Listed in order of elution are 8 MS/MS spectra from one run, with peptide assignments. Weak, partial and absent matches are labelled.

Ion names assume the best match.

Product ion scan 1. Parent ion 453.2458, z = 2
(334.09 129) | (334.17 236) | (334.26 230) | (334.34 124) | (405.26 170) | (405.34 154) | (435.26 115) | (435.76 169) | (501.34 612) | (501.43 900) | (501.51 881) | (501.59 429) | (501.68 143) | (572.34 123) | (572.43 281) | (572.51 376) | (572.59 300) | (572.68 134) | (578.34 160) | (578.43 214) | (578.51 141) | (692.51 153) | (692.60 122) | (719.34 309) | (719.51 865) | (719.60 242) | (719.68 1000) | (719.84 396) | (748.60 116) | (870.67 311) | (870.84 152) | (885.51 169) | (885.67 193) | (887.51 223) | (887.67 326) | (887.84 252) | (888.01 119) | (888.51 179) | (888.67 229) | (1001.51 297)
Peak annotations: 501.43 [y_4] | 572.51 [y_5] | 719.68 [y_6] | 334.17 [b_3] | 405.26 [b_4]
Peptide: GEFAPTRK - possible, 50%

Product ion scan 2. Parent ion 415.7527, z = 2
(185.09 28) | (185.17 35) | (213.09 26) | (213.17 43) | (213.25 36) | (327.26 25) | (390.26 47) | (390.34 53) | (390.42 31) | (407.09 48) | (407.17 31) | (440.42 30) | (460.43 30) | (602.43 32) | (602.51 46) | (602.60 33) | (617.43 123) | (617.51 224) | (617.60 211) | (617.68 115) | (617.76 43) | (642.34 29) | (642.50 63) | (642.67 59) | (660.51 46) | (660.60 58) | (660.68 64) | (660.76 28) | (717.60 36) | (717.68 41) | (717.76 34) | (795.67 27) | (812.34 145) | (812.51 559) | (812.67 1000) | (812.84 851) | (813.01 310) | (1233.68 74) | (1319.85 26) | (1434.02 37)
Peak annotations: 460.43 [y_4] | 660.68 [y_6] | 717.68 [y_7] | 642.50 [y_6-H2O] | 407.09 [precursor-H2O^2]
Peptide: IGTVIEAK - likely, 65%

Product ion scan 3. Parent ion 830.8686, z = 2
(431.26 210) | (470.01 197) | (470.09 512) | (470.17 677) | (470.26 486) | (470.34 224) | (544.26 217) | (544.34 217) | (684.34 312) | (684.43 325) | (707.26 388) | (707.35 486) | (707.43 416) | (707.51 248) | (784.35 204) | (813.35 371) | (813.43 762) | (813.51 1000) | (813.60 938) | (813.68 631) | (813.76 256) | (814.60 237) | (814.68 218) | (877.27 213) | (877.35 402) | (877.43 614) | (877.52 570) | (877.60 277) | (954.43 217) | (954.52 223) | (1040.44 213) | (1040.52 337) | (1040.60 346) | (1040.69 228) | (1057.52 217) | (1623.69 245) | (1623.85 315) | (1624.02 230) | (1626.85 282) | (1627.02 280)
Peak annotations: 707.35 [y_6] | 877.43 [y_8] | 1040.60 [y_9] | 784.35 [b_7] | 954.52 [b_9]
Peptide: GYVDDAYGINANTC(+57.02)K - possible, 60%

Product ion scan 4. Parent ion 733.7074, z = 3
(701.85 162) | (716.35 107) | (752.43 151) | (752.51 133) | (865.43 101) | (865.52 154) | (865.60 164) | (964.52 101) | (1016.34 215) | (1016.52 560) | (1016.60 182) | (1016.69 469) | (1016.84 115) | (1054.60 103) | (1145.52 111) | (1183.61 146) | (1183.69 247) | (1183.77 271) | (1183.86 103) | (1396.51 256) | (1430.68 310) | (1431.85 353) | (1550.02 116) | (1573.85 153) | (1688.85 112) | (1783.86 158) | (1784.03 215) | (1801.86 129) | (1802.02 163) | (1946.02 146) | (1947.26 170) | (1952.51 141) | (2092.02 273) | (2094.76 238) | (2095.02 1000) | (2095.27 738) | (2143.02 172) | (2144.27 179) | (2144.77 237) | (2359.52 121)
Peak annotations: 1016.52 [y_8] | 1145.52 [y_9] | 1573.85 [y_14] | 1688.85 [y_15] | 1802.02 [y_16] | 1054.60 [b_12] | 1183.77 [b_13] | 1784.03 [y_16-H2O]
Peptide: GAVAVLDGQSGVEPQTETVWR - likely, 75%

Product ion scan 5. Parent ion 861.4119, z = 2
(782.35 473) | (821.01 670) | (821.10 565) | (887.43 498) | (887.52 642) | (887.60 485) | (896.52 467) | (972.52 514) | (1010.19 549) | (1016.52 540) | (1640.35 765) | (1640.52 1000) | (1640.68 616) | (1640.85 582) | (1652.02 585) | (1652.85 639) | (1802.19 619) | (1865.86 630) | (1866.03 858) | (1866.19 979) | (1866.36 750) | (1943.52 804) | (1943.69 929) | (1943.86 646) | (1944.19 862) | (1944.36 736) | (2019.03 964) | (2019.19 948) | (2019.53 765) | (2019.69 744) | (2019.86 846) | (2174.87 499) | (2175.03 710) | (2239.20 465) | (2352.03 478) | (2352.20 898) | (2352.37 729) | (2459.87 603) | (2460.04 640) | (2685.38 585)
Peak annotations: none made
Peptide: not identified

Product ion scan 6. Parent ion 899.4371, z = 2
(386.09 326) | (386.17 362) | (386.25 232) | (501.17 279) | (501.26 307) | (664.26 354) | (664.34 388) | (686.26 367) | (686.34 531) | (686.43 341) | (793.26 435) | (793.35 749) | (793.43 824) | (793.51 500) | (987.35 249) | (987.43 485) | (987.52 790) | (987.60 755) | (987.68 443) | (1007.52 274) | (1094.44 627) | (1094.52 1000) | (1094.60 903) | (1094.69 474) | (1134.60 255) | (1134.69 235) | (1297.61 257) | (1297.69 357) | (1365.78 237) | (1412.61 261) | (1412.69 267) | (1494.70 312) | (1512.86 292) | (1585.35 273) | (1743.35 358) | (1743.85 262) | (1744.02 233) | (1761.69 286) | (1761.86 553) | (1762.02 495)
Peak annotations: 386.17 [y_3] | 501.26 [y_4] | 664.34 [y_5] | 793.43 [y_6] | 1007.52 [y_8] | 1094.52 [y_9] | 1365.78 [y_12] | 1512.86 [y_13] | 1134.60 [b_10] | 1297.69 [b_11] | 1412.69 [b_12] | 686.34 [b_6-H2O] | 987.52 [b_9-H2O]
Peptide: (+57.02)-DIFGTISTIEYDPNR - likely, 65% / D(+57.02)IFGTISTIEYDPNR - unlikely, 5%

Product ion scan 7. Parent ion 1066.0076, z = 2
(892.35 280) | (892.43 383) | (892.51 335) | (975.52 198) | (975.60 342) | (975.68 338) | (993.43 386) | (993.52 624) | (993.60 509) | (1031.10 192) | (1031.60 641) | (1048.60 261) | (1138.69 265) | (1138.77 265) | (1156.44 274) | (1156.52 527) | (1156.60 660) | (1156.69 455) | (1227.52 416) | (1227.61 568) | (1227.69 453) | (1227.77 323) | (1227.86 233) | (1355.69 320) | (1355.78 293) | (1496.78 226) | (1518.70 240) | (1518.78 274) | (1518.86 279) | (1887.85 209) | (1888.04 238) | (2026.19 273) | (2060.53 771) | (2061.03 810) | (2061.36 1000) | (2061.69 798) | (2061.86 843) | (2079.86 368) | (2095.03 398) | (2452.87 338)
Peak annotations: 892.43 [y_7] | 993.52 [y_8] | 1156.60 [y_9] | 1227.61 [y_10] | 1355.69 [y_11] | 1518.86 [y_12] | 975.60 [b_9] | 1138.77 [b_10]
Peptide: ALVESLYQAYTDNDWTNK - probable, 90%
Molecular formula: C95H139N23O33

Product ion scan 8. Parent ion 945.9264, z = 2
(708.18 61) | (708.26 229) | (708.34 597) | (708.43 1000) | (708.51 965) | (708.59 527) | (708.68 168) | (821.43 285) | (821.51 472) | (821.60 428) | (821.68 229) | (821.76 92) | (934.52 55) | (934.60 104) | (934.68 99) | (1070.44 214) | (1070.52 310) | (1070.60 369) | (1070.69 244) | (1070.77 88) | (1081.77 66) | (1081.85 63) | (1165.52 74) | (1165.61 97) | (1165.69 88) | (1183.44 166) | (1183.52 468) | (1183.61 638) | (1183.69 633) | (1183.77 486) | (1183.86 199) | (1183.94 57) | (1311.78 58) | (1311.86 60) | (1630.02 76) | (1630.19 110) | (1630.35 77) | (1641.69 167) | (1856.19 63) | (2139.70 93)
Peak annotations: 708.43 [y_6] | 821.51 [y_7] | 934.60 [y_8] | 1081.77 [y_9] | 1311.86 [y_11] | 1070.60 [b_8] | 1183.61 [b_9] | 1165.61 [b_9-H2O]
Peptide: DWDYDDFIIPDSVYK - probable, 90%
Molecular formula: C89H119N17O29

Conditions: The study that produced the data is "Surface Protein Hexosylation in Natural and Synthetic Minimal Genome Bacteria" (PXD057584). The study covers Mycoplasmoides genitalium G37 and Mycoplasma mycoides subsp. capri str. GM12. Sample details: strain: JCVI-Syn3A; material: membrane-enriched cell fraction; genotype: synthetic minimal genome; medium: SP4 medium with 3 mg/mL maltose; time: stationary phase; extract: trypsin/Lys-C digest, C18 cleanup. Proteins were digested with trypsin. The mass spectrometer used for acquisition was LTQ Orbitrap Velos Pro. Fragment m/z values are accurate only to about 0.5.